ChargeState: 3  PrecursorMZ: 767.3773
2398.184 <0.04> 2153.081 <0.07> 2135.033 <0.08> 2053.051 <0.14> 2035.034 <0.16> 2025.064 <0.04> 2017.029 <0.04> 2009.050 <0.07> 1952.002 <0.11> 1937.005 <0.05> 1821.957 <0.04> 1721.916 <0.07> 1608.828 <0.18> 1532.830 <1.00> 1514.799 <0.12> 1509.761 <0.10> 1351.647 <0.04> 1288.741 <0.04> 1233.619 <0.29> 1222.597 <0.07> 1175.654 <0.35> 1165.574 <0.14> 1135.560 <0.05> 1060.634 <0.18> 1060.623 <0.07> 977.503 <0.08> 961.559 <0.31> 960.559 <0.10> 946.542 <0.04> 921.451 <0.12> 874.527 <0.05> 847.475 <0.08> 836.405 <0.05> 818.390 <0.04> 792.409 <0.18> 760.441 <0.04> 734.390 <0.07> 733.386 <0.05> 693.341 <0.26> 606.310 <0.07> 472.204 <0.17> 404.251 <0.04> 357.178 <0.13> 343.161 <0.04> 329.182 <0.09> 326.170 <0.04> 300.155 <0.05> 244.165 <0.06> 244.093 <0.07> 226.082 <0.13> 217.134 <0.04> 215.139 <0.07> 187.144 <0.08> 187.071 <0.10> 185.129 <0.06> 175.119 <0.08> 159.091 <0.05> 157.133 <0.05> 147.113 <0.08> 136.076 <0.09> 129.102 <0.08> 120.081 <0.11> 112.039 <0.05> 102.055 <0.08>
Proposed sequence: LTYTLDEIEGPFEVSSDGTVK (prob. 0.99)
Modifications: none
Theoretical neutral mass: 2299.1107 Da
Error: -0.3 ppm
Intensity explained: 25%
Measured neutral mass: 2299.110 Da
Annotation:
2398.184 <0.04>[?] 2153.081 <0.07>[?] 2135.033 <0.08>[?] 2053.051 <0.14>[?] 2035.034 <0.16>[?] 2025.064 <0.04>[?] 2017.029 <0.04>[?] 2009.050 <0.07>[?] 1952.002 <0.11>[?] 1937.005 <0.05>[?] 1821.957 <0.04>[?] 1721.916 <0.07>[?] 1608.828 <0.18>[?] 1532.830 <1.00>[?] 1514.799 <0.12>[?] 1509.761 <0.10>[?] 1351.647 <0.04>[y(13)] 1288.741 <0.04>[?] 1233.619 <0.29>[?] 1222.597 <0.07>[y(12)] 1175.654 <0.35>[?] 1165.574 <0.14>[y(11)] 1135.560 <0.05>[b(10)] 1060.634 <0.18>[?] 1060.623 <0.07>[?] 977.503 <0.08>[?] 961.559 <0.31>[?] 960.559 <0.10>[?] 946.542 <0.04>[?] 921.451 <0.12>[y(9)] 874.527 <0.05>[?] 847.475 <0.08>[?] 836.405 <0.05>[b(7)] 818.390 <0.04>[b(7)-H2O] 792.409 <0.18>[y(8)] 760.441 <0.04>[?] 734.390 <0.07>[?] 733.386 <0.05>[?] 693.341 <0.26>[y(7)] 606.310 <0.07>[y(6)] 472.204 <0.17>[?] 404.251 <0.04>[y(4)] 357.178 <0.13>[?] 343.161 <0.04>[?] 329.182 <0.09>[?] 326.170 <0.04>[?] 300.155 <0.05>[internal IEG] 244.165 <0.06>[?] 244.093 <0.07>[?] 226.082 <0.13>[?] 217.134 <0.04>[?] 215.139 <0.07>[b(2)] 187.144 <0.08>[a(2)] 187.071 <0.10>[?] 185.129 <0.06>[?] 175.119 <0.08>[?] 159.091 <0.05>[?] 157.133 <0.05>[?] 147.113 <0.08>[y(1)] 136.076 <0.09>[Imm-Y] 129.102 <0.08>[y(1)-H2O] 120.081 <0.11>[Imm-F] 112.039 <0.05>[?] 102.055 <0.08>[Imm-E]

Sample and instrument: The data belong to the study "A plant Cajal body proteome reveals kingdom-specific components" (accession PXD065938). The sample was obtained from Nicotiana benthamiana. Sample conditions: material: leaf nuclear fractions and isolated Cajal bodies; extract: fluorescence-activated sorted nuclei and particles, crosslink reversed; method: label-free, Orbitrap Exploris 480, top20 HCD; pooled peak list. The peptides come from proteins digested with trypsin. Multiply charged fragments may be listed at their singly charged m/z, since the data were charge-deconvoluted.